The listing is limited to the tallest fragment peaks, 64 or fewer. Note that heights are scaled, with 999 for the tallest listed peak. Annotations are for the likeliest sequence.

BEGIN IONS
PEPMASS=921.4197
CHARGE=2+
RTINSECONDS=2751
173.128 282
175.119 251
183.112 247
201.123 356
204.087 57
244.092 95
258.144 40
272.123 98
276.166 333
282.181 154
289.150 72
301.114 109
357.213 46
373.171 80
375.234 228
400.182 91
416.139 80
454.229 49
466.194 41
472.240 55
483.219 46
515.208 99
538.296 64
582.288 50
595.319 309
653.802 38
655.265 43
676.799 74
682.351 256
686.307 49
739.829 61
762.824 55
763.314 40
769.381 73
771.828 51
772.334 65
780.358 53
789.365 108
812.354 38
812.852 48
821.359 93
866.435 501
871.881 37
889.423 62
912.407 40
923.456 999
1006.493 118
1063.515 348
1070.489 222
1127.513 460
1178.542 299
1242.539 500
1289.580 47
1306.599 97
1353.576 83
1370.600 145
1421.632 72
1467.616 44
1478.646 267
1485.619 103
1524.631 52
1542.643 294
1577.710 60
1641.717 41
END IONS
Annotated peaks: a2+ at 173.128, y1+ at 175.119, b2-H2O+ at 183.112, b2+ at 201.123, internal DQ at 244.092, internal TVG at 258.144, internal VGD at 272.123, y2+ at 276.166, b3-H2O+ at 282.181, internal GDQ at 301.114, b4+ at 357.213, internal TVGD at 373.171, y3+ at 375.234, internal VGDQ at 400.182, internal GDQN[Deamidated] at 416.139, b5-H2O+ at 454.229, b5+ at 472.240, y4+ at 538.296, b6-H2O+ at 582.288, y5+ at 595.319, y13-H2O++ at 676.799, y6+ at 682.351, y15-CH4SO++ at 739.829, y15-H2O++ at 762.824, y15-NH3++ at 763.314, y7+ at 769.381, y15++ at 771.828, y15++ M+1 at 772.334, y16-CH4SO++ at 789.365, y16-H2O++ at 812.354, y16-NH3++ at 812.852, y16++ at 821.359, y8+ at 866.435, y17++ at 871.881, prec-CH4SO++ at 889.423, prec-H2O++ at 912.407, y9+ at 923.456, y10-CH4SO+ at 1006.493, y11-CH4SO+ at 1063.515, y10+ at 1070.489, y11+ at 1127.513, y12-CH4SO+ at 1178.542, y12+ at 1242.539, y13-CH4SO+ at 1306.599, y13-NH3+ at 1353.576, y13+ at 1370.600, y14-CH4SO+ at 1421.632, b15+ at 1467.616, y15-CH4SO+ at 1478.646, y14+ at 1485.619, y15-H2O+ at 1524.631, y15+ at 1542.643, y16-CH4SO+ at 1577.710, y16+ at 1641.717
Best hit: VTVGDQN[Deamidated]GM[Oxidation]GPSSGYVTR
Chance of being right: 0.99
Mass error: -0.7 ppm
Intensity explained: 94%
Backbone bonds with an ion: 17 of 17
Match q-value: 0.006
Source protein: Synaptosomal-associated protein (Q8T3S4)
Order not shown by the fragments: none

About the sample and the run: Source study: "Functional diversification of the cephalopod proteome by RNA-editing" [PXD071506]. The study covers Homo sapiens and Doryteuthis pealeii. For digestion, trypsin was used. Acquired on Orbitrap Exploris 480 with HCD.